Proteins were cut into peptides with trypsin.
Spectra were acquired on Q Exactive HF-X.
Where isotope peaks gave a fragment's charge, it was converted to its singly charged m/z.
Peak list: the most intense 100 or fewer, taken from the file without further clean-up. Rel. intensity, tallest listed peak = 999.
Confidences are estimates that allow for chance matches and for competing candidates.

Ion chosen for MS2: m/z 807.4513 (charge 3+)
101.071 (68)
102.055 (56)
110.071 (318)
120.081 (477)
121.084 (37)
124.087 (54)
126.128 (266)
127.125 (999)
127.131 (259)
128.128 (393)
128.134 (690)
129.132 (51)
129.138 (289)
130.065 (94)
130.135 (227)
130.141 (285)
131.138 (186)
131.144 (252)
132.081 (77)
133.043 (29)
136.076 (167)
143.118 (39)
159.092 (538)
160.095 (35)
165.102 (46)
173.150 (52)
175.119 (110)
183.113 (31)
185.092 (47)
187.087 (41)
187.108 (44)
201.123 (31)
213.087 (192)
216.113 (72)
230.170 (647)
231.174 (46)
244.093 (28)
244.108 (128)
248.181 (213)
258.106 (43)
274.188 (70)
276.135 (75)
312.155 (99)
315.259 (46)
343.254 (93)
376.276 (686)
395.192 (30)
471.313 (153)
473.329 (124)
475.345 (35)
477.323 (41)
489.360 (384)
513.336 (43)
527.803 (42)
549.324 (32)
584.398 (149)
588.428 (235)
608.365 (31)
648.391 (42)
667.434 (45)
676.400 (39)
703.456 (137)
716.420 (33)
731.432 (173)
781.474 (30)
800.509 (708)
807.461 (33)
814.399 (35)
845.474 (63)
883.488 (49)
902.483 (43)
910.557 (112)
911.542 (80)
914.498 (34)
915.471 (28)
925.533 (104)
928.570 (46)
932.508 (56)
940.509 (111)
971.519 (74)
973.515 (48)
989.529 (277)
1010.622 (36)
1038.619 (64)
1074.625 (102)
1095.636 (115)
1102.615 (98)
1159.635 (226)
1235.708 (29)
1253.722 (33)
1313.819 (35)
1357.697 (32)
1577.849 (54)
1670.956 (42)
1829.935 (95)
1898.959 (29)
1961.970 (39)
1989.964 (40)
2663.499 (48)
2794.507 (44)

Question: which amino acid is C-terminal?
Lysine, symbol K.

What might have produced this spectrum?
(tmt)-IQLM(ox)NSGIGWFQPDVLK(tmt) (confidence 99%)

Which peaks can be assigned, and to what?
{"101.071": "Imm-Q", "120.081": "Imm-F", "121.084": "Imm-F isotope", "126.128": "reporter ion", "127.125": "reporter ion", "127.131": "reporter ion", "128.128": "reporter ion", "128.134": "reporter ion", "129.132": "reporter ion", "129.138": "reporter ion", "130.135": "reporter ion", "130.141": "reporter ion", "131.138": "reporter ion", "131.144": "reporter ion", "159.092": "Imm-W", "160.095": "Imm-W isotope", "185.092": "internal-PD-CO", "213.087": "internal-PD", "216.113": "internal-GW-CO", "230.170": "tag ion", "231.174": "tag ion isotope", "244.108": "internal-GW", "276.135": "internal-FQ", "312.155": "internal-PDV", "315.259": "a1", "343.254": "b1", "376.276": "y1", "471.313": "b2", "489.360": "y2", "584.398": "b3", "588.428": "y3", "667.434": "b4-CH4SO", "703.456": "y4", "716.420": "y10++", "731.432": "b4", "781.474": "b5-CH4SO", "800.509": "y5", "845.474": "b5", "910.557": "y6-H2O", "911.542": "y6-NH3", "914.498": "b6-H2O", "925.533": "b7-CH4SO", "928.570": "y6", "932.508": "b6", "971.519": "b7-H2O", "989.529": "b7", "1038.619": "b8-CH4SO", "1074.625": "a8", "1095.636": "b9-CH4SO", "1102.615": "b8", "1159.635": "b9"}

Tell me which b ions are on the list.
b1, b2, b3, b4, b5, b6, b7, b8 and b9.

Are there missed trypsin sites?
No.

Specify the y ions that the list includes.
y1, y2, y3, y4, y5, y6 and y10.